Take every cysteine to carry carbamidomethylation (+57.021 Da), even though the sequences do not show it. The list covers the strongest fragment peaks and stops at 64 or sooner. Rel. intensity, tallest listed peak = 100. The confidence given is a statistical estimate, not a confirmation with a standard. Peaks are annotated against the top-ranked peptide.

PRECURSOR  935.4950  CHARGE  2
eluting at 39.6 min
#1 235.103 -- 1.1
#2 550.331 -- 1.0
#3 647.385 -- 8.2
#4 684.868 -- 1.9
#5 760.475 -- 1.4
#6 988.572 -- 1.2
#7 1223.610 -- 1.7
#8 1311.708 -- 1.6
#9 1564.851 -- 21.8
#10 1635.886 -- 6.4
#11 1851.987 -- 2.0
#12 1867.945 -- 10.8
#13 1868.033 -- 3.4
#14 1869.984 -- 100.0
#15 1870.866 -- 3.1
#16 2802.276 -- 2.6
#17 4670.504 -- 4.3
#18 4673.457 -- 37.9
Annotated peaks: 550.331 y4; 647.385 y5; 760.475 y6; 988.572 y8; 1311.708 y11; 684.868 y12++; 1564.851 y14; 1635.886 y15; 1223.610 b12; 1869.984 precursor
Candidate: AYAPVGGHEDLLPYLVR (0.99)
Modified residues: none
Precursor mass error: -1.6 ppm
Explained intensity: 69%
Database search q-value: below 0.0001
Protein: Bifunctional protein PutA (putA, A0A0H3C5Q1)
Protein positions: 441-457
Species: Caulobacter vibrioides
Observed mass: 1868.975 Da

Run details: Organism of origin: Caulobacter vibrioides NA1000. Sample conditions: strain: NA1000; material: whole cells. Proteins were proteolysed with trypsin. The spectra were recorded on timsTOF Pro.